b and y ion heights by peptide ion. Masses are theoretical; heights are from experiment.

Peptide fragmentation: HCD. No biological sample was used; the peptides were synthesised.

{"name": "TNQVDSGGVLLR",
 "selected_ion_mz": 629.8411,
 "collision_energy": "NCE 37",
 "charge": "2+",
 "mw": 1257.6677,
 "mzs": [1043.584, 915.526, 816.457, 701.430, 614.398, 557.377, 500.355, 443.225, 401.287, 344.156, 288.203, 216.098, 175.119],
 "intensities": [19, 45, 100, 67, 22, 10, 4, 3, 11, 25, 6, 35, 28],
 "ann": ["y10", "y9", "y8", "y7", "y6", "y5", "y4", "b4", "y3", "b3", "y2", "b2", "y1"]}

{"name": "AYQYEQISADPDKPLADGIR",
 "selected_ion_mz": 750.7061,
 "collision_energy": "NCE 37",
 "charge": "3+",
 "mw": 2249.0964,
 "mzs": [1354.696, 1267.664, 1196.627, 1081.600, 984.547, 944.476, 869.520, 862.944, 755.346, 741.425, 734.394, 677.852, 644.373, 634.336, 598.817, 541.304, 531.289, 460.251, 435.264, 363.166, 345.224, 235.108, 175.119],
 "intensities": [15, 8, 12, 72, 7, 7, 51, 8, 6, 93, 10, 19, 7, 5, 5, 36, 11, 11, 7, 20, 100, 27, 30],
 "ann": ["y13", "y12", "y11", "y10", "y9", "y17^2", "y8", "y16^2", "b13^2", "y7", "y14^2", "y13^2", "y6", "y12^2", "y11^2", "y10^2", "y5", "y4", "y8^2", "b3", "y3", "b2", "y1"]}

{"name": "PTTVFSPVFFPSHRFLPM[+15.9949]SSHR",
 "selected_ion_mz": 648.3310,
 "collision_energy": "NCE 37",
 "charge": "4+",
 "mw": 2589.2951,
 "mzs": [1096.553, 1096.547, 990.483, 979.496, 976.514, 930.970, 881.436, 874.451, 829.445, 807.902, 734.367, 730.330, 702.361, 685.841, 642.325, 633.324, 583.303, 573.795, 546.292, 489.914, 486.242, 399.224, 365.669, 312.178, 300.155, 200.109, 199.108, 175.119],
 "intensities": [2, 2, 2, 7, 2, 3, 19, 3, 11, 16, 53, 11, 100, 10, 7, 22, 2, 2, 10, 7, 8, 16, 5, 4, 10, 2, 14, 30],
 "ann": ["b19^2", "y18^2", "y8", "y16^2", "b9", "y15^2", "y14^2", "b15^2", "b8", "y13^2", "y12^2", "y6", "b18^3", "y11^2", "y10^2", "b6", "b15^3", "y9^2", "b5", "y12^3", "y4", "b4", "y6^2", "y2", "b3", "y3^2", "b2", "y1"]}

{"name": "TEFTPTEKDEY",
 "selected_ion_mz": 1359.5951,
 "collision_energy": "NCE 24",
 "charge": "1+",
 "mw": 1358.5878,
 "mzs": [1258.547, 1178.521, 1129.505, 1049.479, 982.436, 934.452, 881.389, 806.357, 784.336, 683.288, 677.314, 576.266, 554.246, 479.214, 378.166, 231.098],
 "intensities": [1, 51, 22, 29, 19, 17, 100, 15, 1, 12, 3, 3, 25, 4, 2, 1],
 "ann": ["y10", "b10", "y9", "b9", "y8", "b8", "y7", "b7", "y6", "y5", "b6", "b5", "y4", "b4", "b3", "b2"]}

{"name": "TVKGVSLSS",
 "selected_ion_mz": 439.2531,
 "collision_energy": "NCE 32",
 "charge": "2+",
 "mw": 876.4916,
 "mzs": [776.451, 685.424, 677.383, 572.340, 485.308, 386.732, 386.240, 339.195, 329.218, 201.123, 193.082, 106.050],
 "intensities": [4, 44, 38, 62, 85, 5, 13, 12, 13, 31, 100, 97],
 "ann": ["y8", "b7", "y7", "b6", "b5", "b8^2", "b4", "y7^2", "b3", "b2", "y2", "y1"]}

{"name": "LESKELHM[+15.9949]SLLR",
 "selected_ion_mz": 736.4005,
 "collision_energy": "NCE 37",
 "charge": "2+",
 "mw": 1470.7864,
 "mzs": [1229.667, 1014.540, 885.497, 837.446, 772.413, 700.388, 679.858, 635.354, 615.337, 587.304, 571.821, 488.319, 458.261, 443.252, 401.287, 386.710, 330.166, 288.203, 243.134, 175.119],
 "intensities": [16, 44, 42, 16, 64, 16, 5, 40, 36, 59, 16, 63, 24, 8, 23, 14, 15, 18, 86, 100],
 "ann": ["y10", "y8", "y7", "b7", "y6", "b6", "y11^2", "y5", "y10^2", "b5", "y9^2", "y4", "b4", "y7^2", "y3", "y6^2", "b3", "y2", "b2", "y1"]}

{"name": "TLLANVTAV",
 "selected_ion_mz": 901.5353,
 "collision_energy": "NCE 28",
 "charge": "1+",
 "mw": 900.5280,
 "mzs": [784.456, 713.419, 687.404, 612.372, 574.320, 513.303, 503.282, 399.260, 389.239, 328.223, 290.171, 215.139, 189.123],
 "intensities": [20, 24, 3, 100, 4, 44, 7, 30, 3, 44, 15, 34, 2],
 "ann": ["b8", "b7", "y7", "b6", "y6", "b5", "y5", "b4", "y4", "b3", "y3", "b2", "y2"]}

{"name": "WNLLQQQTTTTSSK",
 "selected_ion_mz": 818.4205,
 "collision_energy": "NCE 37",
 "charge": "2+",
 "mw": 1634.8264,
 "mzs": [1449.754, 1335.711, 1222.627, 1109.543, 981.485, 853.426, 783.415, 725.381, 725.368, 655.356, 624.320, 527.298, 523.272, 422.225, 414.214, 321.177, 301.130, 234.145, 147.113],
 "intensities": [1, 3, 10, 11, 12, 12, 2, 22, 22, 2, 19, 2, 21, 18, 35, 17, 100, 12, 6],
 "ann": ["y13", "y12", "y11", "y10", "y9", "y8", "b6", "y13^2", "y7", "b5", "y6", "b4", "y5", "y4", "b3", "y3", "b2", "y2", "y1"]}

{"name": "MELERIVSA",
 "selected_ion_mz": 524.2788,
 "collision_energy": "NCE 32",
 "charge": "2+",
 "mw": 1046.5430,
 "mzs": [916.510, 871.471, 787.467, 772.402, 674.383, 659.318, 545.341, 386.705, 330.163, 276.155, 261.090, 177.087],
 "intensities": [48, 33, 100, 33, 23, 14, 10, 7, 4, 3, 36, 34],
 "ann": ["y8", "b7", "y7", "b6", "y6", "b5", "y5", "b6^2", "b5^2", "y3", "b2", "y2"]}

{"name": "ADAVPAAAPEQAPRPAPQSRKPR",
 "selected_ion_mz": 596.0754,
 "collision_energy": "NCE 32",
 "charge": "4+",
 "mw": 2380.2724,
 "mzs": [1036.601, 964.532, 929.014, 893.495, 857.977, 809.450, 744.929, 736.394, 675.708, 645.381, 643.357, 619.678, 595.999, 572.320, 518.804, 496.955, 400.267, 357.177, 258.108, 187.071, 175.119],
 "intensities": [1, 5, 10, 5, 22, 1, 2, 1, 100, 1, 15, 20, 19, 16, 1, 2, 1, 6, 37, 8, 1],
 "ann": ["y9", "y18^2", "y17^2", "y16^2", "y15^2", "y14^2", "y13^2", "b22^3", "y19^3", "y11^2", "y18^3", "y17^3", "y16^3", "y15^3", "y9^2", "y13^3", "y3", "b4", "b3", "b2", "y1"]}

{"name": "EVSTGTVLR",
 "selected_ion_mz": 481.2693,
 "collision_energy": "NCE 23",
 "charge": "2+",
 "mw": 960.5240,
 "mzs": [832.489, 733.420, 646.388, 545.341, 488.319, 417.198, 416.748, 387.271, 367.214, 323.698, 316.150, 288.203, 229.118, 175.119],
 "intensities": [1, 85, 20, 100, 14, 2, 4, 10, 14, 3, 4, 11, 22, 10],
 "ann": ["y8", "y7", "y6", "y5", "y4", "b4", "y8^2", "y3", "y7^2", "y6^2", "b3", "y2", "b2", "y1"]}